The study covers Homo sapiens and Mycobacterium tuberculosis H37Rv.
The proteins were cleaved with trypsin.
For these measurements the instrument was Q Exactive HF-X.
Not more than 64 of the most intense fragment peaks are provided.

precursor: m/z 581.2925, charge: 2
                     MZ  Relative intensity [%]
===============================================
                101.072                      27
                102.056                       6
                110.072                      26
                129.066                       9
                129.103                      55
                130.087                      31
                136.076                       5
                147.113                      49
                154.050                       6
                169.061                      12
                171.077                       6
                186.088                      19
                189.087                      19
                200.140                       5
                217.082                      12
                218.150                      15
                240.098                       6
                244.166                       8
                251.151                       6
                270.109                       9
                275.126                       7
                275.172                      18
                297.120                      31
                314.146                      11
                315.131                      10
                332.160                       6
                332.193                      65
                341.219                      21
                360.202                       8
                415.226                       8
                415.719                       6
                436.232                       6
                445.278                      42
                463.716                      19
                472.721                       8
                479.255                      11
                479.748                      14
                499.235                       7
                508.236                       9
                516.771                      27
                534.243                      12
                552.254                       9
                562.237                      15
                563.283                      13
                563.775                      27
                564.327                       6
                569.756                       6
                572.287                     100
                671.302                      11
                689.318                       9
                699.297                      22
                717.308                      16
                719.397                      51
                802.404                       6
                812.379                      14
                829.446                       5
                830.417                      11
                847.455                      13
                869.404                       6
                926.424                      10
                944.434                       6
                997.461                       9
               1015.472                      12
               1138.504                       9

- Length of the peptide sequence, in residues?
  Residues: 11.

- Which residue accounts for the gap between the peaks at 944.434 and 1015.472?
  It works out to 71.038, which fits alanine (A) (residue mass 71.037).

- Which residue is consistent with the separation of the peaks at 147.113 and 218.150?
  Observed difference: 71.037. Matching residue: alanine (A). Residue mass: 71.037.

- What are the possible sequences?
  EGQQHHLGGAK
Conf.: 0.99

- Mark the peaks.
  {"572.287": "parent-H2O 2+", "332.193": "y4", "129.103": "y1-H2O", "719.397": "y7", "147.113": "y1", "445.278": "y5", "297.120": "b3-H2O", "130.087": "y1-NH3", "101.072": "Q immonium", "516.771": "y10 2+", "110.072": "H immonium", "699.297": "b6-H2O", "463.716": "b9-H2O 2+", "186.088": "internal GQ", "275.172": "y3", "717.308": "b6", "562.237": "b5-H2O", "218.150": "y2", "479.748": "y9-NH3 2+", "812.379": "b7-H2O", "847.455": "y8", "1015.472": "b10", "169.061": "b2-H2O", "314.146": "internal GQQ", "315.131": "b3", "926.424": "b9-H2O", "997.461": "b10-H2O", "129.066": "internal GA", "508.236": "b10 2+", "472.721": "b9 2+", "360.202": "y7 2+", "275.126": "internal HH", "499.235": "b10-H2O 2+", "944.434": "b9", "102.056": "a1", "415.719": "y8-NH3 2+", "869.404": "b8-H2O", "251.151": "internal HL", "200.140": "y2-H2O"}